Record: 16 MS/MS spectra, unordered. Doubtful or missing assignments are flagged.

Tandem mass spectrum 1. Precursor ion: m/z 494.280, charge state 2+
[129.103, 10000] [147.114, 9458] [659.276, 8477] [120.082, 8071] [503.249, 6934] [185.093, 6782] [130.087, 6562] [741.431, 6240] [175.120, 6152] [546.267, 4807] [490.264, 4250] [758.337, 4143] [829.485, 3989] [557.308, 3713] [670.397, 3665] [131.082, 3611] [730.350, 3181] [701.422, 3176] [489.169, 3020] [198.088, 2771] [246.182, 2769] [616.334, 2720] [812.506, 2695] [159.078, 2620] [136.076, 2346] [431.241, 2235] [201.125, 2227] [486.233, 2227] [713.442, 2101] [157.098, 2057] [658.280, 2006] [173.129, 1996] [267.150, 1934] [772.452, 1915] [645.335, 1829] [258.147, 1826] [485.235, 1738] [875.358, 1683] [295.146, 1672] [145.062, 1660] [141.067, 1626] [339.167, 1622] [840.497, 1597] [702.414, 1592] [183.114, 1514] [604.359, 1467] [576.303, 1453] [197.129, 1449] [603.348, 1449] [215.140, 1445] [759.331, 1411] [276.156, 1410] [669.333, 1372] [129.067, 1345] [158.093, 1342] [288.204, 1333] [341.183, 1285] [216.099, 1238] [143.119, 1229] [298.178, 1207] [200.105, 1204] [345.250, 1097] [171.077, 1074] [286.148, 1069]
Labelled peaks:
m/z 129.103: y1-H2O
m/z 130.087: y1-NH3
m/z 131.082: a2
m/z 141.067: b2-H2O
m/z 147.114: y1
m/z 159.078: b2
m/z 198.088: b3-H2O
m/z 216.099: b3
m/z 246.182: y2
m/z 345.250: y3
m/z 701.422: y6
m/z 772.452: y7
m/z 829.485: y8
Rank 1: ASGAS(+27.99)QLVVK, fairly high
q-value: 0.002

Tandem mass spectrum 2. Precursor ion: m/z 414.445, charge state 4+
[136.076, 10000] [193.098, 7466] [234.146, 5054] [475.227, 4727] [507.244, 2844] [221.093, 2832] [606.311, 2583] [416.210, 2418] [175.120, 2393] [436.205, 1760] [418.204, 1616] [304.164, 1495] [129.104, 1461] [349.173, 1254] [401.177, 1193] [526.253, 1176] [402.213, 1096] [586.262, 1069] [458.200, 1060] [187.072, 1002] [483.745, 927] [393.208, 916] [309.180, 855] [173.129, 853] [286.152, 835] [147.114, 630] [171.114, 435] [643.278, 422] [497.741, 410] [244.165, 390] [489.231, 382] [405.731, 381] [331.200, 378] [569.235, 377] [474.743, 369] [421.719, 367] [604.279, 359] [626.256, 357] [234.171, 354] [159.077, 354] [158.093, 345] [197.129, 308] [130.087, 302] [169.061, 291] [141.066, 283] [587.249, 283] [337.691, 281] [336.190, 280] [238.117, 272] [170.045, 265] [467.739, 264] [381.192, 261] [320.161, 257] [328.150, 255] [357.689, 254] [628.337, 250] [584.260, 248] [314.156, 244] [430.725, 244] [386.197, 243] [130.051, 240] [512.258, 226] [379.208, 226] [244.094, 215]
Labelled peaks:
m/z 136.076: Y immonium
m/z 141.066: SA-H2O internal
m/z 158.093: y1-NH3
m/z 159.077: SA internal
m/z 169.061: GE-H2O internal
m/z 175.120: y1
m/z 187.072: GE internal
m/z 193.098: YG-CO internal
m/z 221.093: YG internal
m/z 238.117: y4^2+
m/z 244.094: NE internal
m/z 286.152: y2-H2O
m/z 304.164: y2
m/z 401.177: y3-NH3
m/z 416.210: b7^2+
m/z 418.204: y3
m/z 458.200: y4-NH3
m/z 475.227: y4
m/z 489.231: b8-NH3^2+
m/z 497.741: b8^2+
m/z 526.253: b9^2+
m/z 586.262: y5-H2O
m/z 587.249: y5-NH3
m/z 643.278: y6-H2O
Rank 1: (+27.99)-HKEHISAYGEGNER, medium; else HKEHIS(+27.99)AYGEGNER, very low
The peaks do not settle the modification site.

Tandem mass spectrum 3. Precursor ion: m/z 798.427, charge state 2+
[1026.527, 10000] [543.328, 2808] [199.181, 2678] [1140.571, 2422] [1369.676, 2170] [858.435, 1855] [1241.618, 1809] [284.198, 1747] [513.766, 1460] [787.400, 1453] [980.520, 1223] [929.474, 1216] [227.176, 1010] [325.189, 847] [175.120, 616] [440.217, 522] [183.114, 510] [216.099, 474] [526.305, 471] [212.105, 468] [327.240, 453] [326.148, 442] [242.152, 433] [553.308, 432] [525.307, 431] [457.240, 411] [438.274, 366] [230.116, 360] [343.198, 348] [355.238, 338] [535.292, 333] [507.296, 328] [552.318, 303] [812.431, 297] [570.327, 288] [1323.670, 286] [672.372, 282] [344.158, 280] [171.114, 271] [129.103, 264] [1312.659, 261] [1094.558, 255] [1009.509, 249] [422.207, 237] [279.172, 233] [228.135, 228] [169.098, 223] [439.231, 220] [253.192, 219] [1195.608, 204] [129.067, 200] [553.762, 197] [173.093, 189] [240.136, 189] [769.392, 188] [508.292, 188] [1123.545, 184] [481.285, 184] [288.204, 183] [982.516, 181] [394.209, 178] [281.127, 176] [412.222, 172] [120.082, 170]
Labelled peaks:
m/z 129.067: GA internal
m/z 169.098: PA internal
m/z 171.114: IG internal
m/z 173.093: AT internal
m/z 175.120: y1
m/z 199.181: a2
m/z 212.105: NP internal
m/z 216.099: TN internal
m/z 227.176: b2
m/z 230.116: GAT internal
m/z 240.136: PAA internal
m/z 242.152: IGA internal
m/z 284.198: b3
m/z 288.204: y2
m/z 327.240: a4
m/z 343.198: IGAT internal
m/z 344.158: GATN internal
m/z 355.238: b4
m/z 438.274: b5-H2O
m/z 513.766: y10^2+
m/z 526.305: y5-NH3
m/z 543.328: y5
m/z 552.318: b6-H2O
m/z 570.327: b6
m/z 672.372: y6
m/z 769.392: y7-H2O
m/z 787.400: y7
m/z 858.435: y8
m/z 929.474: y9
m/z 1009.509: y10-NH3
m/z 1026.527: y10
m/z 1123.545: y11-NH3
m/z 1140.571: y11
m/z 1241.618: y12
m/z 1312.659: y13
m/z 1369.676: y14
Rank 1: IIGATNPAAS(+27.99)EPGTIR, fairly high
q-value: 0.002

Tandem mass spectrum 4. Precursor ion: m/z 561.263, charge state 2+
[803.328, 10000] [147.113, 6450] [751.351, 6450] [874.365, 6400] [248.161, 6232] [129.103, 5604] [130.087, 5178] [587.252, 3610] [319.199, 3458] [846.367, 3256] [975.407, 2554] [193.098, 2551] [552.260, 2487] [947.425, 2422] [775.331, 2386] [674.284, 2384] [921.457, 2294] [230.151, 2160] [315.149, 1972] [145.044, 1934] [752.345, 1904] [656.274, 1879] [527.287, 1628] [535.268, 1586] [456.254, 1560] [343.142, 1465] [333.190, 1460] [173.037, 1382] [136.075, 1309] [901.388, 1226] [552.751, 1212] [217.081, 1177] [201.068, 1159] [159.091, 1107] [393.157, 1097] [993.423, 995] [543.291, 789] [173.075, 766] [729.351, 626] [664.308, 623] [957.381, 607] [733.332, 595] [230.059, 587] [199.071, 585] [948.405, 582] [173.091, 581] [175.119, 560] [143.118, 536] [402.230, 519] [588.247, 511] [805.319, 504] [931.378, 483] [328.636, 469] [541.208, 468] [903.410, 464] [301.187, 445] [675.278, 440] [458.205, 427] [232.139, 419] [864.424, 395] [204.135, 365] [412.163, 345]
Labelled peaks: no ion series assigned
Rank 1: none found

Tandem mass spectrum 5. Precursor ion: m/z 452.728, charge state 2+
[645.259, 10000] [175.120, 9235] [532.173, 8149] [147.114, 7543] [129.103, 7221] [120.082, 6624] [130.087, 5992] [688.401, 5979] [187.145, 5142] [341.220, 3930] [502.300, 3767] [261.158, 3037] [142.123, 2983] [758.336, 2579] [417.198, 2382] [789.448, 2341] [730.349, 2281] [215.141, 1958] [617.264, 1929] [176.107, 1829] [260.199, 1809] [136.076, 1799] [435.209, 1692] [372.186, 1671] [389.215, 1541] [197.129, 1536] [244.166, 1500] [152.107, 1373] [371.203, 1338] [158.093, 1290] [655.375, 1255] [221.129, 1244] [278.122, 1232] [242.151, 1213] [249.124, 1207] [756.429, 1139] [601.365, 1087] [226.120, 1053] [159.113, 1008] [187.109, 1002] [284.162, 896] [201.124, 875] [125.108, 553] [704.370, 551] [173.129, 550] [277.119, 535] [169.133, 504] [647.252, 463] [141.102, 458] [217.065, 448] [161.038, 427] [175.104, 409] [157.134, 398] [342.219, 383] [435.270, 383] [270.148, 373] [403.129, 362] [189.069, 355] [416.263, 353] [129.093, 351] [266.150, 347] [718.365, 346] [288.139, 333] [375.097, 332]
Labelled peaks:
m/z 129.103: y1-H2O
m/z 130.087: y1-NH3
m/z 147.114: y1
m/z 189.069: a2
m/z 217.065: b2
m/z 260.199: y2
m/z 403.129: b4
m/z 532.173: b5
m/z 617.264: a6
m/z 645.259: b6
m/z 688.401: y6
m/z 730.349: a7
m/z 758.336: b7
Rank 1: M(+15.99)S(-18.01)GEELLK, fairly high
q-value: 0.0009

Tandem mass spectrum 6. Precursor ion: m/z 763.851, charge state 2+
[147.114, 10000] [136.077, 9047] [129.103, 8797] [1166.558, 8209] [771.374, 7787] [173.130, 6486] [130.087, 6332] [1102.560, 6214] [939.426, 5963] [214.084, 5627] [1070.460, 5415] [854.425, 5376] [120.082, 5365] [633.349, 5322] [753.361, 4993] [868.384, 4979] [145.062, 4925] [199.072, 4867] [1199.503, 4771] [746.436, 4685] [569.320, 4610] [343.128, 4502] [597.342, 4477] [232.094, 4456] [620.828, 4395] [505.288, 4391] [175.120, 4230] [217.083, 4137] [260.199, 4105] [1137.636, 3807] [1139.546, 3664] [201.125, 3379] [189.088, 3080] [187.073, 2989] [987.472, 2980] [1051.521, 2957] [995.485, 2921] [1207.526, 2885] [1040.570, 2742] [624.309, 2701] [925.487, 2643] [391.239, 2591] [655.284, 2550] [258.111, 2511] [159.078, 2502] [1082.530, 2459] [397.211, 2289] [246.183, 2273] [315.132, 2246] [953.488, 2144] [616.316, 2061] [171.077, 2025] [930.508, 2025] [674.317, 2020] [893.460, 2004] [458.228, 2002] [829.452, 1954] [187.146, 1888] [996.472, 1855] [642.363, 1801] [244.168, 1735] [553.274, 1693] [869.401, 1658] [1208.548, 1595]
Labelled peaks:
m/z 129.103: y1-H2O
m/z 130.087: y1-NH3
m/z 145.062: b2
m/z 147.114: y1
m/z 214.084: b3-H2O
m/z 232.094: b3
m/z 260.199: y2
m/z 343.128: b4-H2O
m/z 391.239: y3
m/z 505.288: y4
m/z 616.316: y5-NH3
m/z 633.349: y5
m/z 746.436: y6
m/z 893.460: y7
m/z 1051.521: y9
m/z 1102.560: y10-CH4SO
m/z 1166.558: y10
Rank 1: SGSEN(+0.98)GTM(+15.99)IQNMIK, fairly high

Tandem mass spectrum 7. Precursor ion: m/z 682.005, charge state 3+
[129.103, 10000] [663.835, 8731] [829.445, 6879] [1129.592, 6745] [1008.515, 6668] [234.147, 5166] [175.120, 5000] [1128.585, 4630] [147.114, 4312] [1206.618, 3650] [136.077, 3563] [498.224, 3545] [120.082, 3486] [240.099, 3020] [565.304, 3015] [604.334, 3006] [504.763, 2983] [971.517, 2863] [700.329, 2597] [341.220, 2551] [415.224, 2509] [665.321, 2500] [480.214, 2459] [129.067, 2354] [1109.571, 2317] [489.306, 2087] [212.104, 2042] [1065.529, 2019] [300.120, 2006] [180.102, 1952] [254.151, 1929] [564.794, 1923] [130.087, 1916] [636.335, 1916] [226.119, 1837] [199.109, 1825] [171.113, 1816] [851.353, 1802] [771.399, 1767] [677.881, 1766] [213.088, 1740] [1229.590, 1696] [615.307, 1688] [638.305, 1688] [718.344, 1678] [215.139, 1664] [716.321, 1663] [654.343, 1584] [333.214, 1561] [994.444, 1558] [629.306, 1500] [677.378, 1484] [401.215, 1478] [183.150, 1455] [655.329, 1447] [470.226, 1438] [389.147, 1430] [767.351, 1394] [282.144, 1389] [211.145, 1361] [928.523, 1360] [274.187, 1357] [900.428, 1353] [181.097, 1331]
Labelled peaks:
m/z 129.103: y1-H2O
m/z 130.087: y1-NH3
m/z 147.114: y1
m/z 234.147: y2
m/z 254.151: b3-CH4SO
m/z 282.144: PPS internal
m/z 333.214: y3
m/z 415.224: y8^2+
m/z 489.306: y5
m/z 498.224: PPSSE internal
m/z 604.334: y6
m/z 615.307: y12^2+
m/z 655.329: y13-NH3^2+
m/z 663.835: y13^2+
m/z 700.329: b7-H2O
m/z 718.344: b7
m/z 829.445: y8
m/z 1229.590: y12
Rank 1: LM(+15.99)GEATVPPSSEPQN(+0.98)GVVSK, fairly high
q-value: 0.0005

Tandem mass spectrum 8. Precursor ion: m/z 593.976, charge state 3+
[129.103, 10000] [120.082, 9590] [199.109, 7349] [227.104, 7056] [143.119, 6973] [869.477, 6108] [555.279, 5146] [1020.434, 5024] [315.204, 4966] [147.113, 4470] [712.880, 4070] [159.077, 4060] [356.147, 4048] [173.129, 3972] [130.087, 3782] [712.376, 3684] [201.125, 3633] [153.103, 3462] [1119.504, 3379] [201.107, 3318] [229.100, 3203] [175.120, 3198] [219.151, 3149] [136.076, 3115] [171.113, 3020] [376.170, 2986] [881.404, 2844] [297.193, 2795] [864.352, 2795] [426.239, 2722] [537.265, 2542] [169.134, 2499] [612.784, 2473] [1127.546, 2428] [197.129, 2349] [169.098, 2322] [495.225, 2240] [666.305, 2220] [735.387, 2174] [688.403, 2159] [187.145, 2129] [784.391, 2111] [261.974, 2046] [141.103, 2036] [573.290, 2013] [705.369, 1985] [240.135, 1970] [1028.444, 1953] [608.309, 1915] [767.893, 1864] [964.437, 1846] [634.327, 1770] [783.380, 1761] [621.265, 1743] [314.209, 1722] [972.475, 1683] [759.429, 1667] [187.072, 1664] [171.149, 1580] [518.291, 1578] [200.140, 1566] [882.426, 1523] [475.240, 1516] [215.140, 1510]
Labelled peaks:
m/z 129.103: y1-H2O
m/z 130.087: y1-NH3
m/z 143.119: a2
m/z 147.113: y1
m/z 153.103: b2-H2O
m/z 171.113: b2
m/z 240.135: b3-H2O
m/z 495.225: y4
m/z 608.309: y5
m/z 612.784: y11^2+
m/z 881.404: y8
m/z 964.437: y9-CH4SO
m/z 1028.444: y9
Rank 1: AVSLLAPVM(+15.99)GSEITC(+57.02)SK selected as M+1, fairly high
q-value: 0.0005

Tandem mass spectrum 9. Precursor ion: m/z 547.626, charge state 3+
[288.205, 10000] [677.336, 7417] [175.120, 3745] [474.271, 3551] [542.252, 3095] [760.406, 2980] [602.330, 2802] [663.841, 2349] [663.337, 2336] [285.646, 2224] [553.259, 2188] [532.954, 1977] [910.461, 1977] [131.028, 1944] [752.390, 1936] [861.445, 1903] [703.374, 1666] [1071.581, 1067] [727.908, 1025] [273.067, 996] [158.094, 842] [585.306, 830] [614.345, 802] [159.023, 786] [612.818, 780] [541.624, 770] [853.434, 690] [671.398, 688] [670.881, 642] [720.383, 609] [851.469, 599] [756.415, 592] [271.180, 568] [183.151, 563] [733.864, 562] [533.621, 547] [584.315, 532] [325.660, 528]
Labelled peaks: no ion series assigned
Rank 1: no peptide assigned

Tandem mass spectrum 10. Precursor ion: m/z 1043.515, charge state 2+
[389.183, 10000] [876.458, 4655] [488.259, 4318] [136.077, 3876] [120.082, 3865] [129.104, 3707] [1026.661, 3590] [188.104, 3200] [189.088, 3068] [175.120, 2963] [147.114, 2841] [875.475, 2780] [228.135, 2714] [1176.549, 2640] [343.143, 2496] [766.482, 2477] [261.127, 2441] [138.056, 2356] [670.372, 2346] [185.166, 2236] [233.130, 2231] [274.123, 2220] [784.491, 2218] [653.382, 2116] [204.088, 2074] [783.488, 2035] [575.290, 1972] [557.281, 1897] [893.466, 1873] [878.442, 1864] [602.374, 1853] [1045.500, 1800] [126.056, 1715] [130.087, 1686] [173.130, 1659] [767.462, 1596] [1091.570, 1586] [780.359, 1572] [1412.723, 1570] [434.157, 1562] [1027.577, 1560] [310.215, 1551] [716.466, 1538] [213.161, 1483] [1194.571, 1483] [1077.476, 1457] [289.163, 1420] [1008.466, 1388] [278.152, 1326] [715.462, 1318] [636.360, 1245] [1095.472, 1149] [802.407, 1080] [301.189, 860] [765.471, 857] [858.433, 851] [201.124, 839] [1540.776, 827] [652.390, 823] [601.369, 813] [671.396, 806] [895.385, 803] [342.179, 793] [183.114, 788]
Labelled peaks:
m/z 129.104: y1-H2O
m/z 130.087: y1-NH3
m/z 136.077: Y immonium
m/z 147.114: y1
m/z 274.123: b2
m/z 434.157: b3
m/z 895.385: b8
m/z 1091.570: y11
Rank 1: IC(+57.02)C(+57.02)IGAGYVGGPTMAVM(+15.99)ALK selected as M+1, very low; else IC(+57.02)C(+57.02)IGAGYVGGPTM(+15.99)AVMALK selected as M+1, very low
The peaks do not settle the modification site.

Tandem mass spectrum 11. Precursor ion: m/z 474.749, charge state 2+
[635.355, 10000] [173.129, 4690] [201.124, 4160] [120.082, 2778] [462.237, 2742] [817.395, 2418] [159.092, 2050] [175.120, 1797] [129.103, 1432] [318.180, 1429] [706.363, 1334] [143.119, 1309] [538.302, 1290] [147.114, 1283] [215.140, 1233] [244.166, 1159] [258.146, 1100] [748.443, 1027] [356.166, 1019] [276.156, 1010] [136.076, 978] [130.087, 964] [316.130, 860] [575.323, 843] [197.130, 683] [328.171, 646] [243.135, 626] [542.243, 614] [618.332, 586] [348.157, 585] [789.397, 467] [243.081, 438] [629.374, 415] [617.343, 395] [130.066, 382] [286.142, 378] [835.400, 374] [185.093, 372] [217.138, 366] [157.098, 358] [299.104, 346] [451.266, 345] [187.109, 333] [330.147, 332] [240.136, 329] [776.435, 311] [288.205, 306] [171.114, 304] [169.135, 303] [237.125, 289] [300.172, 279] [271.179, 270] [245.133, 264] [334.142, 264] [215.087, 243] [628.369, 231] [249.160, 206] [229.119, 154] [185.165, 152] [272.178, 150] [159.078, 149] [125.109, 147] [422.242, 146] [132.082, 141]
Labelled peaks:
m/z 129.103: y1-H2O
m/z 130.087: y1-NH3
m/z 147.114: y1
m/z 159.092: W immonium
m/z 215.140: a2
m/z 243.135: b2
m/z 258.146: y2-H2O
m/z 276.156: y2
m/z 356.166: b3-H2O
m/z 462.237: y3
m/z 575.323: y4
m/z 706.363: y5
m/z 817.395: y6-H2O
m/z 835.400: y6
Rank 1: IT(+27.99)MIWEK, low; else (+27.99)-ITMIWEK, very low
The peaks do not settle the modification site.

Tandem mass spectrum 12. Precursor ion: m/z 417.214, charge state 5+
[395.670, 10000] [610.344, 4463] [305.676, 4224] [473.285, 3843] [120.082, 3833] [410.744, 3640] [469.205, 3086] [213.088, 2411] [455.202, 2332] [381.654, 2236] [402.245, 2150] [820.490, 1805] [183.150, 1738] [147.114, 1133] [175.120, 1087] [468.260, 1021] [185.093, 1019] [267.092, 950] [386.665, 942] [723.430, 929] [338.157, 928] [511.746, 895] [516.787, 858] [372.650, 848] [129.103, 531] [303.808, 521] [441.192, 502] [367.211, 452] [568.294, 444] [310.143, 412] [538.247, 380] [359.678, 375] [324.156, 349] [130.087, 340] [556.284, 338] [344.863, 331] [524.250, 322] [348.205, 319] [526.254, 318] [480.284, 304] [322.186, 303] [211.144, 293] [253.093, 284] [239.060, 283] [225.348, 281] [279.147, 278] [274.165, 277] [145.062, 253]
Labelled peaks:
m/z 120.082: F immonium
m/z 175.120: y1
m/z 183.150: IP-CO internal
m/z 185.093: PD-CO internal
m/z 211.144: IP internal
m/z 213.088: PD internal
m/z 253.093: HD internal
m/z 267.092: b2-H2O
m/z 274.165: y8^3+
m/z 305.676: y6^2+
m/z 310.143: PDP internal
m/z 322.186: IHA internal
m/z 338.157: b6^2+
m/z 344.863: y10^3+
m/z 348.205: PIH internal
m/z 386.665: b7-H2O^2+
m/z 395.670: b7^2+
m/z 402.245: y4
m/z 410.744: y8^2+
m/z 468.260: y9^2+
m/z 469.205: b8^2+
m/z 473.285: y5
m/z 516.787: y10^2+
m/z 538.247: b5
m/z 610.344: y6
m/z 723.430: y7
m/z 820.490: y8
Rank 1: M(+15.99)HT(-18.01)LGHDFIPDPIHAGGLR, medium; else M(+15.99)HTLGHD(-18.01)FIPDPIHAGGLR, very low
The peaks do not settle the modification site.

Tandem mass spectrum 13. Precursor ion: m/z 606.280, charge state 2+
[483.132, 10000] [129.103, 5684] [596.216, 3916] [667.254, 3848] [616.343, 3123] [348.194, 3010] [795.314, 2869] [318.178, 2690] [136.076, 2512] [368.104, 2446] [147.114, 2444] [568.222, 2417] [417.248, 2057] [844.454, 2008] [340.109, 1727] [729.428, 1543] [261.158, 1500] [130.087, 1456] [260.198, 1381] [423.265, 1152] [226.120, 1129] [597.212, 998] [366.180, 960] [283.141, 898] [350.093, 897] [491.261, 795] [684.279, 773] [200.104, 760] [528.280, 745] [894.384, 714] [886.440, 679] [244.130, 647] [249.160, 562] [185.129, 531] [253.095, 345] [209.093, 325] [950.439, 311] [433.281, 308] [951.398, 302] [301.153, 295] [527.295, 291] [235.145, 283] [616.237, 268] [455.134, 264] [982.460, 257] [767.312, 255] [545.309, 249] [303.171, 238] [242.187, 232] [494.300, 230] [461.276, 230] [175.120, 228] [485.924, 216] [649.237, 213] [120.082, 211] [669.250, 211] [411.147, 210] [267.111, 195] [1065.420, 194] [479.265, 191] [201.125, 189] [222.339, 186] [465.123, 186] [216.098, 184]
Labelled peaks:
m/z 129.103: y1-H2O
m/z 130.087: y1-NH3
m/z 147.114: y1
m/z 185.129: IA internal
m/z 200.104: AQ internal
m/z 244.130: y2-NH3
m/z 253.095: HD internal
m/z 261.158: y2
m/z 301.153: y3-NH3
m/z 318.178: y3
m/z 340.109: a3
m/z 350.093: b3-H2O
m/z 366.180: HDI internal
m/z 368.104: b3
m/z 417.248: y4
m/z 455.134: a4
m/z 465.123: b4-H2O
m/z 483.132: b4
m/z 491.261: y9^2+
m/z 528.280: y5-NH3
m/z 545.309: y5
m/z 568.222: a5
m/z 596.216: b5
m/z 616.343: y6
m/z 649.237: b6-H2O
m/z 667.254: b6
m/z 729.428: y7
m/z 795.314: b7
m/z 844.454: y8
m/z 894.384: b8
m/z 951.398: b9
Rank 1: C(+39.99)SHDIAQVGNK, medium

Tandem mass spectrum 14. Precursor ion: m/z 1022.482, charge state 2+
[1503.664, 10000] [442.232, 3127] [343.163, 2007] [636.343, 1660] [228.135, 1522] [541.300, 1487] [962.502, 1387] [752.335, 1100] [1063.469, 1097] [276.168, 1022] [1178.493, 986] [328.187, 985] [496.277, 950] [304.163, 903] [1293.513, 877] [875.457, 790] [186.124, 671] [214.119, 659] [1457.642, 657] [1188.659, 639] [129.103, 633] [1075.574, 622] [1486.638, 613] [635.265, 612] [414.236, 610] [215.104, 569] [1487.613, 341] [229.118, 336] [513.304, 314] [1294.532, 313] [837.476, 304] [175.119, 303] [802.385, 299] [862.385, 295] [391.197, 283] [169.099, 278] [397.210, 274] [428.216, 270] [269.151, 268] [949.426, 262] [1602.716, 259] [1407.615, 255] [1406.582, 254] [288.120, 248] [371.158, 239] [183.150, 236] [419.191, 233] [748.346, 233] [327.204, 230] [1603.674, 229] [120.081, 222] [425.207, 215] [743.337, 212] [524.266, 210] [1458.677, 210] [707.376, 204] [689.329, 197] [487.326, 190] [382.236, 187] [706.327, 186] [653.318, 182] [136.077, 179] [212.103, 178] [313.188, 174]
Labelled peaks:
m/z 175.119: y1
m/z 186.124: NV-CO internal
m/z 214.119: NV internal
m/z 215.104: b2
m/z 228.135: LN internal
m/z 229.118: DL internal
m/z 304.163: y2
m/z 327.204: LNV internal
m/z 328.187: b3
m/z 343.163: DLN internal
m/z 414.236: a4
m/z 419.191: y3
m/z 425.207: b4-NH3
m/z 442.232: b4
m/z 513.304: a5
m/z 524.266: b5-NH3
m/z 541.300: b5
m/z 635.265: y5
m/z 743.337: y13-H2O^2+
m/z 748.346: y6
m/z 752.335: y13^2+
m/z 862.385: y7
m/z 949.426: y8
m/z 1063.469: y9
m/z 1178.493: y10
m/z 1293.513: y11
m/z 1486.638: y13-NH3
m/z 1503.664: y13
m/z 1602.716: y14
Rank 1: VDLNVPLDDNSNITDDT(+27.99)R, low; else VDLNVPLDDNSNIT(+27.99)DDTR, very low
The peaks do not settle the modification site.

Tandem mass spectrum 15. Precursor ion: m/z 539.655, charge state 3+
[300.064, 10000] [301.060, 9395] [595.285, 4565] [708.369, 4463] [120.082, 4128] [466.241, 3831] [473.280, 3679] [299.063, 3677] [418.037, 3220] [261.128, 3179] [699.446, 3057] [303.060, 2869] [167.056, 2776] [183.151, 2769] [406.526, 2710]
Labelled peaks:
m/z 120.082: F immonium
m/z 466.241: y4
m/z 473.280: b4
m/z 595.285: y5
m/z 699.446: b6
m/z 708.369: y6
Rank 1: PYVLLLPLLEGSFR, fairly high
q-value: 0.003

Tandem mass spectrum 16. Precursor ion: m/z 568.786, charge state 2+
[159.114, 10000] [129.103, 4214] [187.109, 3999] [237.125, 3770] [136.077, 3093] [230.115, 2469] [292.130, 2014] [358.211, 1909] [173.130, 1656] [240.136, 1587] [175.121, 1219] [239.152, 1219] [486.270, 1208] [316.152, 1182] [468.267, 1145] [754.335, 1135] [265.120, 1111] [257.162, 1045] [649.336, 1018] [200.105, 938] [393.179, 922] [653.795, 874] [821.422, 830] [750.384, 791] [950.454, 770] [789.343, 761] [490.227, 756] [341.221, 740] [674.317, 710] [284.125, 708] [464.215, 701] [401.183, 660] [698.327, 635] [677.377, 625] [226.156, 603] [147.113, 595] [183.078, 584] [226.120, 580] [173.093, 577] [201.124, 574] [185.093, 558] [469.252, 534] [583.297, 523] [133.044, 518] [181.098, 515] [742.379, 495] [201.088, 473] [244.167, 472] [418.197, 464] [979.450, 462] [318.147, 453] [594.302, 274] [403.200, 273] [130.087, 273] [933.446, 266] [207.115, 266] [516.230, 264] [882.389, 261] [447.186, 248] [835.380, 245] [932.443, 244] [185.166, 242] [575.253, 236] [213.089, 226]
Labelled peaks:
m/z 136.077: Y immonium
m/z 159.114: a2
m/z 173.093: AT internal
m/z 183.078: EA-H2O internal
m/z 187.109: b2
m/z 201.088: EA internal
m/z 213.089: y2-NH3
m/z 226.156: KP internal
m/z 230.115: y2
m/z 237.125: TY-CO internal
m/z 257.162: QK internal
m/z 265.120: TY internal
m/z 292.130: YQ internal
m/z 316.152: b3
m/z 358.211: y3
m/z 393.179: TYQ internal
m/z 464.215: ATYQ internal
m/z 486.270: y4
m/z 649.336: y5
m/z 750.384: y6
m/z 821.422: y7
m/z 933.446: y8-NH3
Rank 1: SVEATYQKPN, high
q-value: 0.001

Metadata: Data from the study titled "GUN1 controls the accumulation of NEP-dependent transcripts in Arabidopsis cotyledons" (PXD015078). The biological source of the sample is Arabidopsis thaliana. The digesting enzyme was trypsin. Instrument for these spectra: Q Exactive.